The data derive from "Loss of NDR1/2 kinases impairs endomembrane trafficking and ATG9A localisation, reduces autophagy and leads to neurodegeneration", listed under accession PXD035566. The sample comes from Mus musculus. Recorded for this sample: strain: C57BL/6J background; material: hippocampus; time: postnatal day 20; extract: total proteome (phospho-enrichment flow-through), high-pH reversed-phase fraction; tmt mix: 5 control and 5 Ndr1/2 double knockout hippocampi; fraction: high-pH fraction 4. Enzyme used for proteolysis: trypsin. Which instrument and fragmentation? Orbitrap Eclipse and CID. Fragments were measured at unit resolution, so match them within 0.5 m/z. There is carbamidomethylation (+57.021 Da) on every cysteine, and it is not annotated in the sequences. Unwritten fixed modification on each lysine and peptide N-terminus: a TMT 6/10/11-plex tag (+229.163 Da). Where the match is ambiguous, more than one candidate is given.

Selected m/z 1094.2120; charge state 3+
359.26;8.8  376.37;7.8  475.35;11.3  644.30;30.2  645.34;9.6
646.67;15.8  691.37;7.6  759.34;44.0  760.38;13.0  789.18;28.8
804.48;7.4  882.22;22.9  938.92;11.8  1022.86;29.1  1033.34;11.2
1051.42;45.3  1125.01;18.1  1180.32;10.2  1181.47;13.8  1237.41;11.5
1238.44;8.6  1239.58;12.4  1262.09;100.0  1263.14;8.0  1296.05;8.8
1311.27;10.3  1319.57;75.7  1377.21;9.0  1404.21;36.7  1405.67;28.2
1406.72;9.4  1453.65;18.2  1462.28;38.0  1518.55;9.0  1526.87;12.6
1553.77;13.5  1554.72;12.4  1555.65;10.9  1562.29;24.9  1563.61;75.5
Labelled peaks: y1 +K 376.37, y2 +V 475.35, y4 +SE 691.37, y5 +L 804.48, y9++ 646.67, y12++ +VGE 789.18, y14++ +GE 882.22, y15++ +L 938.92, y17++ +PA 1022.86, y18++ +G 1051.42, y19++ +F 1125.01, y20++ +N 1181.47, y21++ +C 1262.09, y22++ +D 1319.57, b4 644.30, b5 +D 759.34, b7 +CN 1033.34, b9 +FG 1237.41, b12 +PAL 1518.55, b22++ 1296.05, b25++ +SEV 1453.65, b1 or y1-NH3 359.26, b11 or y24++ 1405.67, b4 iso1 645.34, b5 iso1 760.38, b9 iso1 1238.44
Assignment: ELGDDCNFGPALGEVGEAMRELSEVK
Confidence: firm, 99%
Other possibilities: n/a
Mods: only the fixed ones | Chemical formula: C134[13C]8H228N34[15N]2O48S2 | Theoretical neutral mass: 3279.6157 Da | Error: -0.5 ppm | Matched intensity: 68% | Cleavages seen: 14 of 25 | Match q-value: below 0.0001 | Precursor neutral mass: 3279.614 Da | Order taken from the database: E1-D4, P10-A11, G13-E14, V15-E17, A18-E21, S23-E24